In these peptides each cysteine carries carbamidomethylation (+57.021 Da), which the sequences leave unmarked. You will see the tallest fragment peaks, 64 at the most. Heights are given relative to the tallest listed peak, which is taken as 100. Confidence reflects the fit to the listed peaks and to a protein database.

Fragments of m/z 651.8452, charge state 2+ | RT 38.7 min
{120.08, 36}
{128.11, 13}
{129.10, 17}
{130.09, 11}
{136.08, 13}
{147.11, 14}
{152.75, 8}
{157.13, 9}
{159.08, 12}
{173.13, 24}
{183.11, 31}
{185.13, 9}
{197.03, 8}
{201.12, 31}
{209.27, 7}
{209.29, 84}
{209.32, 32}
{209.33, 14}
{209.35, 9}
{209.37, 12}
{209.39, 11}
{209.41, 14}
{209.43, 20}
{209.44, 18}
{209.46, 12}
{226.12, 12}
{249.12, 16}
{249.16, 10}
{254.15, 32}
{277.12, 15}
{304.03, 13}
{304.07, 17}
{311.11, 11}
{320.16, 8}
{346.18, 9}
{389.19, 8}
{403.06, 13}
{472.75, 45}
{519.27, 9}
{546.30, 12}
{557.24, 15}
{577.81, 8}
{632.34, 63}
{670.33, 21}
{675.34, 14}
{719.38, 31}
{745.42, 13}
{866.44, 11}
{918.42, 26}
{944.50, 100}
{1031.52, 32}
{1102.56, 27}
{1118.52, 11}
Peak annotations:
y4+ 519.27
y5+ +L 632.34
y6+ +S 719.38
y8+ +PQ 944.50
y8++ 472.75
y9+ +S 1031.52
y10+ +A 1102.56
b2+ +VT 201.12
b2-H2O+ 183.11
b3-H2O+ 254.15
a2+ 173.13
Candidate: VTASPQSLCALR - 99%
Mods: only the fixed ones
Elemental formula: C54H95N17O18S
Calculated mass: 1301.6762 Da
Error: -0.2 ppm
Bond coverage: 6 of 11
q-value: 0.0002
Organism: Bos taurus
Neutral mass: 1301.676 Da
Order not fixed by the main ion series: V1-T2, P5-Q6, C9-R12

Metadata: The sample analysed here came from Toxoplasma gondii. Enzyme used for proteolysis: trypsin. Instrument | Q Exactive HF.